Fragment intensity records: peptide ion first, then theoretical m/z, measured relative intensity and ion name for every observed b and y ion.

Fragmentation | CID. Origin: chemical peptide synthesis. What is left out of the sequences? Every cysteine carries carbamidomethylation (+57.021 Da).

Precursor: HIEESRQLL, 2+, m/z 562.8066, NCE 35
pic 251.1503 intensité 33 b2
pic 376.6879 intensité 1 b6++
pic 380.1928 intensité 2 b3
pic 440.7172 intensité 16 b7++
pic 497.2592 intensité 47 b8++
pic 509.2354 intensité 8 b4
pic 529.3456 intensité 2 y4
pic 616.3777 intensité 16 y5
pic 745.4203 intensité 15 y6
pic 752.3686 intensité 3 b6
pic 874.4629 intensité 100 y7
pic 880.4272 intensité 2 b7
pic 987.5469 intensité 22 y8

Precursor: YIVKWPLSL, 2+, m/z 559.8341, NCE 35
pic 219.1339 intensité 12 y2
pic 277.1547 intensité 38 b2
pic 376.2231 intensité 10 b3
pic 394.2287 intensité 1 b6++
pic 421.7604 intensité 1 y7++
pic 429.2708 intensité 10 y4
pic 450.7707 intensité 2 b7++
pic 494.2867 intensité 21 b8++
pic 504.3181 intensité 7 b4
pic 615.3501 intensité 11 y5
pic 690.3973 intensité 8 b5
pic 743.4450 intensité 20 y6
pic 787.4501 intensité 1 b6
pic 842.5134 intensité 100 y7
pic 900.5342 intensité 26 b7
pic 955.5975 intensité 1 y8
pic 987.5662 intensité 6 b8

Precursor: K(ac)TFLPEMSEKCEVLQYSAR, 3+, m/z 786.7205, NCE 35
pic 272.1605 intensité 5 b2
pic 333.1881 intensité 1 y3
pic 419.2289 intensité 13 b3
pic 496.2514 intensité 5 y4
pic 532.3130 intensité 8 b4
pic 563.2715 intensité 1 y9++
pic 624.3100 intensité 6 y5
pic 627.3190 intensité 2 y10++
pic 697.3282 intensité 1 b11++
pic 735.3563 intensité 4 y12++
pic 737.3940 intensité 9 y6
pic 758.4083 intensité 3 b6
pic 761.8494 intensité 3 b12++
pic 800.8765 intensité 6 y13++
pic 811.3837 intensité 3 b13++
pic 836.4625 intensité 4 y7
pic 865.3978 intensité 2 y14++
pic 867.9257 intensité 1 b14++
pic 889.4488 intensité 1 b7
pic 913.9242 intensité 100 y15++
pic 931.9550 intensité 1 b15++
pic 965.5051 intensité 3 y8
pic 970.4662 intensité 24 y16++
pic 1013.4866 intensité 1 b16++
pic 1044.0005 intensité 80 y17++
pic 1094.5243 intensité 10 y18++
pic 1125.5358 intensité 4 y9

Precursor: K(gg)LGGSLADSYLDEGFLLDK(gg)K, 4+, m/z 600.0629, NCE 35
pic 195.1290 intensité 2 y2++
pic 244.1534 intensité 2 y5+++
pic 252.6425 intensité 1 y3++
pic 309.1845 intensité 2 y4++
pic 335.6978 intensité 9 b6++
pic 355.1976 intensité 2 y8+++
pic 356.2292 intensité 6 b2
pic 365.7265 intensité 2 y5++
pic 371.2163 intensité 19 b7++
pic 389.2507 intensité 7 y2
pic 413.2507 intensité 3 b3
pic 428.7298 intensité 10 b8++
pic 431.2346 intensité 2 y10+++
pic 439.2607 intensité 2 y6++
pic 467.7715 intensité 3 y7++
pic 470.2722 intensité 5 b4
pic 472.2458 intensité 15 b9++
pic 485.5891 intensité 4 y11+++
pic 504.2776 intensité 10 y3
pic 514.5997 intensité 12 y12+++
pic 532.2928 intensité 4 y8++
pic 552.9420 intensité 16 y13+++
pic 553.7775 intensité 23 b10++
pic 557.3042 intensité 15 b5
pic 576.6211 intensité 28 y14+++
pic 589.8062 intensité 15 y9++
pic 610.3195 intensité 2 b11++
pic 614.3157 intensité 4 y15+++
pic 617.3617 intensité 11 y4
pic 643.3264 intensité 4 y16+++
pic 646.3483 intensité 43 y10++
pic 662.3336 intensité 2 y17+++
pic 667.8329 intensité 3 b12++
pic 670.3882 intensité 33 b6
pic 681.3408 intensité 3 y18+++
pic 719.0355 intensité 3 y19+++
pic 727.8799 intensité 24 y11++
pic 730.4457 intensité 5 y5
pic 732.3542 intensité 4 b13++
pic 741.4254 intensité 10 b7
pic 751.0462 intensité 6 b19+++
pic 760.8650 intensité 3 b14++
pic 771.3959 intensité 31 y12++
pic 828.9094 intensité 100 y13++
pic 834.3992 intensité 6 b15++
pic 856.4523 intensité 9 b8
pic 864.4280 intensité 36 y14++
pic 877.5142 intensité 1 y6
pic 890.9412 intensité 2 b16++
pic 934.5356 intensité 1 y7
pic 943.4843 intensité 2 b9
pic 1004.9968 intensité 2 b18++
pic 1063.5782 intensité 1 y8
pic 1106.5476 intensité 1 b10
pic 1178.6052 intensité 1 y9

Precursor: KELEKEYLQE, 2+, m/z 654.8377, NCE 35
pic 258.1448 intensité 43 b2
pic 276.1190 intensité 19 y2
pic 371.2289 intensité 15 b3
pic 389.2031 intensité 8 y3
pic 405.2056 intensité 5 y6++
pic 500.2715 intensité 28 b4
pic 517.2819 intensité 10 b8++
pic 526.2689 intensité 14 y8++
pic 552.2664 intensité 10 y4
pic 581.3112 intensité 56 b9++
pic 590.7902 intensité 23 y9++
pic 628.3665 intensité 27 b5
pic 681.3090 intensité 4 y5
pic 757.4091 intensité 19 b6
pic 809.4039 intensité 29 y6
pic 920.4724 intensité 32 b7
pic 938.4465 intensité 23 y7
pic 1033.5564 intensité 100 b8
pic 1051.5306 intensité 57 y8
pic 1161.6150 intensité 7 b9
pic 1180.5732 intensité 65 y9

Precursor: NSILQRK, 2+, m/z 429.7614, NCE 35
pic 147.1128 intensité 4 y1
pic 202.0822 intensité 18 b2
pic 272.6819 intensité 2 y4++
pic 303.2139 intensité 22 y2
pic 315.1663 intensité 43 b3
pic 329.2239 intensité 41 y5++
pic 356.7086 intensité 4 b6++
pic 372.7400 intensité 46 y6++
pic 544.3566 intensité 100 y4
pic 657.4406 intensité 38 y5
pic 712.4100 intensité 12 b6
pic 744.4727 intensité 3 y6

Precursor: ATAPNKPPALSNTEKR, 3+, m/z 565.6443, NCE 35
pic 175.1190 intensité 1 y1
pic 303.2139 intensité 13 y2
pic 324.1772 intensité 2 y5++
pic 340.6899 intensité 5 b7++
pic 341.1819 intensité 2 b4
pic 367.6932 intensité 5 y6++
pic 424.7349 intensité 5 b9++
pic 432.2565 intensité 2 y3
pic 508.2802 intensité 71 y9++
pic 524.7929 intensité 1 b11++
pic 533.3042 intensité 4 y4
pic 556.8066 intensité 17 y10++
pic 620.8541 intensité 6 y11++
pic 632.3383 intensité 2 b13++
pic 647.3471 intensité 6 y5
pic 677.8755 intensité 4 y12++
pic 696.8595 intensité 3 b14++
pic 726.4019 intensité 100 y13++
pic 734.3792 intensité 36 y6
pic 761.9205 intensité 19 y14++
pic 812.4443 intensité 1 y15++
pic 847.4632 intensité 2 y7
pic 848.4625 intensité 5 b9
pic 961.5466 intensité 2 b10
pic 1112.6058 intensité 6 y10